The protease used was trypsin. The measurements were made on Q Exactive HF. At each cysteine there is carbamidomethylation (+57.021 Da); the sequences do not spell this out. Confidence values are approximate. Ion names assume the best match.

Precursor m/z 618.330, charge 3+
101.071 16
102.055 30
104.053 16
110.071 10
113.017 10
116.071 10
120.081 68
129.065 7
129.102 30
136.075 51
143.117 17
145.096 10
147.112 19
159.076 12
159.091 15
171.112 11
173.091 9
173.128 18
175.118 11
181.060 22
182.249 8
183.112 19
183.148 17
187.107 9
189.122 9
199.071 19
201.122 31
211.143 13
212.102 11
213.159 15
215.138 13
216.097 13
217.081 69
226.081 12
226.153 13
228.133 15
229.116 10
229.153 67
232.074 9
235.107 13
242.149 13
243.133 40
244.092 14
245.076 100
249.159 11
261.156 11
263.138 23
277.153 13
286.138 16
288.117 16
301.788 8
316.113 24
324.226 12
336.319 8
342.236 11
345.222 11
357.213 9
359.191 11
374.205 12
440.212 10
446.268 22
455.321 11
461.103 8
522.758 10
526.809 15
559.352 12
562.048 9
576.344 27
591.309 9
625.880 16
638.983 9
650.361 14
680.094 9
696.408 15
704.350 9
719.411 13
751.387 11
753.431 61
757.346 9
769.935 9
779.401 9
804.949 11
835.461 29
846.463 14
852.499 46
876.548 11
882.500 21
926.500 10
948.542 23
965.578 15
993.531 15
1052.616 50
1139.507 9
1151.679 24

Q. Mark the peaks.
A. Imm-E = 102.06, Imm-H = 110.07, y1 = 175.12, a2 = 217.08, b2 = 245.08, GEV internal = 286.14, a3 = 288.12, b3 = 316.11, SLVG internal = 357.21, y4 = 446.27, y10++ = 526.81, y5 = 559.35, y11++ = 576.34, y12++ = 625.88, y6 = 696.41, b14++ = 704.35, y7 = 753.43, y16++ = 804.95, y8-NH3 = 835.46, y8 = 852.50, y9-NH3 = 948.54, y9 = 965.58, y10 = 1052.62, y11 = 1151.68

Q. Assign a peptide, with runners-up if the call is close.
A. {"DEATGEVVSLVGHLGTIR": "99%"}

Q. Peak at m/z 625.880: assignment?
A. The peak at m/z 625.880 is the ion y12++, which here means the last 12 residues (VVSLVGHLGTIR), charge 2+.

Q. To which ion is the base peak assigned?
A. m/z 245.076 is identified as b2, representing the first 2 residues (DE), charge 1+.